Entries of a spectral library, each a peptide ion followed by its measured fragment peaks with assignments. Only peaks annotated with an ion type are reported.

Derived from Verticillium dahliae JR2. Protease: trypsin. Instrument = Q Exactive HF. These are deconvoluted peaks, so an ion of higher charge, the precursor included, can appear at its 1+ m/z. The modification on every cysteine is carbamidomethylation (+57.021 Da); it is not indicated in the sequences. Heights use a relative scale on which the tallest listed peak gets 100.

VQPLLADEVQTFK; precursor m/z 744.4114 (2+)
120.081  5 <imm. F>
129.103  4 <y(1)-H2O>
130.087  2 <y(1)-NH3>
147.113  4 <y(1)>
183.150  31 <int PL-CO>
200.140  3 <a(2)>
201.124  3 <int EV-CO>
211.109  13 <b(2)-NH3>
211.144  30 <int PL>
228.135  24 <b(2)>
229.118  2 <int EV>
294.181  5 <y(2)>
316.115  2 <int ADE>
324.228  14 <int PLL>
325.187  2 <b(3)>
415.183  2 <int ADEV>
438.269  1 <b(4)>
505.276  3 <y(4)-H2O>
506.263  3 <y(4)-NH3>
523.289  9 <y(4)>
622.356  8 <y(5)>
639.336  5 <int PLLADE>
733.394  1 <y(6)-H2O>
751.401  9 <y(6)>
866.432  18 <y(7)>
937.463  40 <y(8)>
1050.548  50 <y(9)>
1163.629  14 <y(10)>
1260.684  100 <y(11)>
1370.730  5 <y(12)-H2O>
Confidence in the match: 0.99

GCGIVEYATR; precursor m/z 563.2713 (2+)
84.045  3 <imm. E-H2O>
86.097  29 <imm. L/I>
136.076  5 <imm. Y>
143.118  6 <int GI-CO>
158.092  2 <y(1)-NH3>
171.113  4 <int GI>
175.119  17 <y(1)>
190.064  10 <a(2)>
201.124  4 <int VE-CO>
218.060  27 <b(2)>
229.118  4 <int VE>
259.140  3 <y(2)-NH3>
270.179  1 <int GIV>
275.081  44 <b(3)>
276.165  4 <y(2)>
330.177  3 <y(3)-NH3>
331.142  3 <int CGI>
347.203  7 <y(3)>
360.170  18 <a(4)>
388.165  5 <b(4)>
493.242  1 <y(4)-NH3>
510.267  30 <y(4)>
621.295  3 <y(5)-H2O>
639.310  43 <y(5)>
738.380  100 <y(6)>
851.465  11 <y(7)>
891.463  1 <y(8)-NH3>
908.485  60 <y(8)>
Confidence in the match: 0.99

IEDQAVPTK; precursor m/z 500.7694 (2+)
70.066  3 <imm. P>
84.045  3 <imm. E-H2O>
84.081  13 <imm. K-NH3>
86.097  86 <imm. L/I>
102.056  3 <imm. E>
129.103  18 <y(1)-H2O>
130.086  3 <y(1)-NH3>
147.113  13 <y(1)>
171.114  2 <int AV>
199.108  4 <int PT>
215.139  47 <a(2)>
243.133  21 <b(2)>
244.092  8 <int DQ>
248.161  9 <y(2)>
315.130  14 <int DQA>
327.203  4 <y(3)-H2O>
345.213  100 <y(3)>
355.122  3 <int EDQ-H2O>
358.160  3 <b(3)>
373.134  2 <int EDQ>
444.172  8 <int EDQA>
444.280  4 <y(4)>
515.319  4 <y(5)>
626.345  5 <y(6)-NH3>
643.382  3 <y(6)>
758.399  26 <y(7)>
887.442  13 <y(8)>
Confidence in the match: 0.99

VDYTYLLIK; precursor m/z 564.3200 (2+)
84.081  19 <imm. K-NH3>
86.097  48 <imm. L/I>
129.103  41 <y(1)-H2O>
130.087  9 <y(1)-NH3>
136.076  100 <imm. Y>
147.113  32 <y(1)>
187.108  42 <a(2)>
215.103  33 <b(2)>
227.176  8 <int LL>
237.123  7 <int YT-CO>
260.197  18 <y(2)>
265.118  22 <int YT>
277.154  21 <int YL>
373.280  10 <y(3)>
378.203  10 <int TYL>
390.238  9 <int YLL>
486.365  7 <y(4)>
491.283  7 <int TYLL>
541.263  9 <int YTYL>
649.429  25 <y(5)>
750.477  30 <y(6)>
913.539  31 <y(7)>
1028.567  20 <y(8)>
Confidence in the match: 0.99

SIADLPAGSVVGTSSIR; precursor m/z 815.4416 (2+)
173.129  14 <a(2)>
175.120  2 <y(1)>
201.123  16 <b(2)>
272.161  4 <b(3)>
369.177  8 <b(4)-H2O>
387.188  17 <b(4)>
565.815  4 <y(12)++>
620.339  4 <y(6)>
719.402  7 <y(7)>
818.482  3 <y(8)>
962.523  10 <y(10)>
1033.550  2 <y(11)>
1130.616  100 <y(12)>
Confidence in the match: 0.99

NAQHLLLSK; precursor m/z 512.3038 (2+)
84.045  7 <imm. Q-NH3>
84.081  100 <imm. K-NH3>
86.097  43 <imm. L/I>
87.056  7 <a(1)>
101.072  27 <imm. Q>
101.108  4 <imm. K>
110.072  28 <imm. H>
129.102  95 <y(1)-H2O>
130.086  57 <y(1)-NH3>
147.113  91 <y(1)>
158.093  48 <a(2)>
186.087  25 <b(2)>
200.104  4 <int AQ>
201.123  5 <int LS>
216.134  21 <y(2)-H2O>
234.145  73 <y(2)>
251.150  8 <int HL>
297.121  5 <b(3)-NH3>
314.145  19 <b(3)>
347.227  27 <y(3)>
364.231  6 <int HLL>
410.759  5 <y(7)-H2O++>
411.244  8 <y(7)-NH3++>
451.204  15 <b(4)>
455.282  6 <y(8)++>
460.315  21 <y(4)>
477.317  6 <int HLLL>
503.783  7 <precursor-NH3++>
564.287  37 <b(5)>
573.399  28 <y(5)>
660.344  6 <b(6)-NH3>
677.372  27 <b(6)>
710.453  43 <y(6)>
821.489  8 <y(7)-NH3>
838.512  8 <y(7)>
877.477  4 <b(8)>
Confidence in the match: 0.90